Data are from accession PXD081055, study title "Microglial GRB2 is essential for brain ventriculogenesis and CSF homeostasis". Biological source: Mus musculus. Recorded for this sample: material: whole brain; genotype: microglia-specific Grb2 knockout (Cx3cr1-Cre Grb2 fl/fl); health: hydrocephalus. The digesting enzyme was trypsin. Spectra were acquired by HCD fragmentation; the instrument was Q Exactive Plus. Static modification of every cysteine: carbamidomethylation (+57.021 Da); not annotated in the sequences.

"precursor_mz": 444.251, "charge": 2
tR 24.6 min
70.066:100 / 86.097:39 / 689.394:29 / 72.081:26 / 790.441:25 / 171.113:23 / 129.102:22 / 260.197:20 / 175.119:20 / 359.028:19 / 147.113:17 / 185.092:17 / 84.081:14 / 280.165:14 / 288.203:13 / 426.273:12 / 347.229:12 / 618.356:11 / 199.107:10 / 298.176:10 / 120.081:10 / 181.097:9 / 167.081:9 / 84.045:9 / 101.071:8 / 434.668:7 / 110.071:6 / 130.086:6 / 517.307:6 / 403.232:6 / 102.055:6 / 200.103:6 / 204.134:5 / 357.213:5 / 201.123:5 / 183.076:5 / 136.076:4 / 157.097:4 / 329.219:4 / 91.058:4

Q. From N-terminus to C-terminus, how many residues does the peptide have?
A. Number of residues: 8.

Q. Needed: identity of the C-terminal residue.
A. Arginine (R)

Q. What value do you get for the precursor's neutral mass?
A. The m/z less the proton mass (1.00728), all multiplied by 2, is 886.487 Da.

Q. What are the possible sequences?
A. PTATQLTR (confidence 99%)

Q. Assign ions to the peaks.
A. 70.066 [imm. P]; 86.097 [imm. L/I]; 689.394 [y6]; 790.441 [y7]; 171.113 [a2]; 175.119 [y1]; 618.356 [y5]; 199.107 [b2]; 181.097 [b2-H2O]; 84.045 [imm. Q-NH3]; 101.071 [imm. Q]; 517.307 [y4]

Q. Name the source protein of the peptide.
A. Mitochondrial glutamate carrier 1 (Slc25a22, Q9D6M3), residues 168 to 175.

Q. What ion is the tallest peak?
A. What appears at m/z 70.066 is imm. P, namely the immonium ion of proline.

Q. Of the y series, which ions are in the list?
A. y1, y4, y5, y6 and y7.

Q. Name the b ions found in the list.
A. b2.